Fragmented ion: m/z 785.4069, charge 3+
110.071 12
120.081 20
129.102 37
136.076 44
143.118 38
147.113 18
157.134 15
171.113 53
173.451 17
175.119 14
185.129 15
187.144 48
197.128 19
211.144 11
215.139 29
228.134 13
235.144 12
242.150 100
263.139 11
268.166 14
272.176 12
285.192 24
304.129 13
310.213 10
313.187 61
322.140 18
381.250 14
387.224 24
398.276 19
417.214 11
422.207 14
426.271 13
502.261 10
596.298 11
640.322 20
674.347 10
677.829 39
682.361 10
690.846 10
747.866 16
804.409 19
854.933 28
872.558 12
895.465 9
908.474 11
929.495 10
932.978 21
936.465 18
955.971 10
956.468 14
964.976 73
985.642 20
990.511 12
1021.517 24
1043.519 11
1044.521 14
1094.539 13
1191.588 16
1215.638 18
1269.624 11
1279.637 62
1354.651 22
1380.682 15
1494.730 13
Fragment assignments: 147.113 is y1, 422.207 is y3, 682.361 is y5, 1279.637 is y10, 640.322 is y10²⁺, 1380.682 is y11, 690.846 is y11²⁺, 1494.730 is y12, 747.866 is y12²⁺, 804.409 is y13²⁺, 854.933 is y14²⁺, 936.465 is y15²⁺, 964.976 is y16²⁺, 1021.517 is y17²⁺, 171.113 is b2, 242.150 is b3, 313.187 is b4, 426.271 is b5, 129.102 is y1-H2O, 1215.638 is y10-CH4SO, 932.978 is y16-CH4SO²⁺, 955.971 is y16-H2O²⁺, 956.468 is y16-NH3²⁺, 143.118 is a2, 285.192 is a4, 398.276 is a5, 157.134 is internal-LA-CO, 185.129 is internal-LA, 187.144 is internal-TL-CO, 197.128 is internal-TL-H2O, 215.139 is internal-TL, 228.134 is internal-LN, 304.129 is internal-GYT-H2O, 322.140 is internal-GYT, 120.081 is Imm-F, 136.076 is Imm-Y
Sequence: GLAALGYTLNTPEENKFLM(ox)QK (99%)
Bonds covered: 13 of 20
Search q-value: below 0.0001
Order taken from the database: G1-L2, P12-K16, F17-L18, M19-Q20

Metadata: Organisms in this study: Sulfurospirillum multivorans and Sulfurospirillum cavolei NBRC 109482. Sample conditions: material: cells; extract: crude extract, short SDS gel cleanup. Protease: trypsin. Instrument: Orbitrap Fusion; fragmentation: HCD.